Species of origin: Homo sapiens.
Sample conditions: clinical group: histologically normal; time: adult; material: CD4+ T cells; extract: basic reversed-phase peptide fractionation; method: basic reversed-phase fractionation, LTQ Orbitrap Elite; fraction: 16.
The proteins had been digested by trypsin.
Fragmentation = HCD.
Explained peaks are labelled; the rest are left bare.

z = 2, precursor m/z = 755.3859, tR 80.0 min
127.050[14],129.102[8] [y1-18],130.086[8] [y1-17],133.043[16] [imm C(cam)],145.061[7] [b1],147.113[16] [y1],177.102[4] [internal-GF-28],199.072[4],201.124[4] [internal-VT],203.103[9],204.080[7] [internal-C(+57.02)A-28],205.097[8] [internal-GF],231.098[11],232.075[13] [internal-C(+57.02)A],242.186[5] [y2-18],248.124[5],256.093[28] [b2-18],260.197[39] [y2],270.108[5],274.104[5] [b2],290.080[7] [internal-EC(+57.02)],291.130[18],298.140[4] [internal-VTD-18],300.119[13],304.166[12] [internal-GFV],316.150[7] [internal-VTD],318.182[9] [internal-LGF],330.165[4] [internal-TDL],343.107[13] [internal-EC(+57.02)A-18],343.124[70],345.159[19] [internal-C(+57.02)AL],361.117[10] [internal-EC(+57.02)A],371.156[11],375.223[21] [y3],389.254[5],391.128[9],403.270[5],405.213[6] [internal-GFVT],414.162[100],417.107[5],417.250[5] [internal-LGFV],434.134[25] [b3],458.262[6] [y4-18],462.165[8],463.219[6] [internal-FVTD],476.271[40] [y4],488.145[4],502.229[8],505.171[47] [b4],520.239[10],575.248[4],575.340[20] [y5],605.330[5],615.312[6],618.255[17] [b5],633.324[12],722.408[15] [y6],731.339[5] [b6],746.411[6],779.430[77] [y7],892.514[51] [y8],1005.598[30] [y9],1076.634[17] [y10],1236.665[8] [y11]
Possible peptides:
1) (+43.01)-TEC(+57.02)ALLGFVTDLK, very high, 99%
Chemical formula: C66H108N16O22S; Error: +1.8 ppm; Intensity explained: 65%; Protein: Plasma membrane calcium-transporting ATPase 4 (ATP2B4, P23634); Protein positions: 535-547; Observed mass: 1508.757 Da